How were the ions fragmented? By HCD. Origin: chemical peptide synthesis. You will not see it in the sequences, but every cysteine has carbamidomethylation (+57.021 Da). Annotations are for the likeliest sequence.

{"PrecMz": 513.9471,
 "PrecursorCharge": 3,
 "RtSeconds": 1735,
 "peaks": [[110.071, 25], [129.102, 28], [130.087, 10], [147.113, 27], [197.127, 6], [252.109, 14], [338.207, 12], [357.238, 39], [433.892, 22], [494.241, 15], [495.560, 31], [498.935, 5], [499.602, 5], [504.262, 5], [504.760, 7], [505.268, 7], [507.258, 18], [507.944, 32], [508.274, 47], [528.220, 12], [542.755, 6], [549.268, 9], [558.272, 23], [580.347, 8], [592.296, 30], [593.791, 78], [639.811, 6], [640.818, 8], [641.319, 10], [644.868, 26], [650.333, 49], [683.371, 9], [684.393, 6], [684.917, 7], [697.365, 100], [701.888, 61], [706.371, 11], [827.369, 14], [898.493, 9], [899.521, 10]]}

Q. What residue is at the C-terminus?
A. K = lysine.

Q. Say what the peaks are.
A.
mz,ion
697.37,b(12) 2+
701.89,y(12) 2+
508.27,prec-NH3 3+
357.24,y(6) 2+
507.94,prec-H2O 3+
592.30,b(10) 2+
129.10,y(1)-H2O
147.11,y(1)
644.87,y(11) 2+
110.07,imm(H)
827.37,b(7)
252.11,b(2)
528.22,b(4)
130.09,y(1)-NH3
641.32,b(11) 2+ 13C
580.35,y(10) 2+
640.82,b(11) 2+
197.13,internal VP

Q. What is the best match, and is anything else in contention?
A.
1. HNEFIGETRVPLK	very strong

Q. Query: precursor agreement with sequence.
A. Against the calculated m/z of 513.9475, the error is -0.7 ppm.

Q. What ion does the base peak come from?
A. m/z 697.365 is assigned as b(12) 2+, that is, the first 12 residues (HNEFIGETRVPL), charge 2+.

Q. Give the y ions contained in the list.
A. y1, y6, y10, y11 and y12.

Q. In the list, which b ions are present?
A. b2, b4, b7, b10, b11 and b12.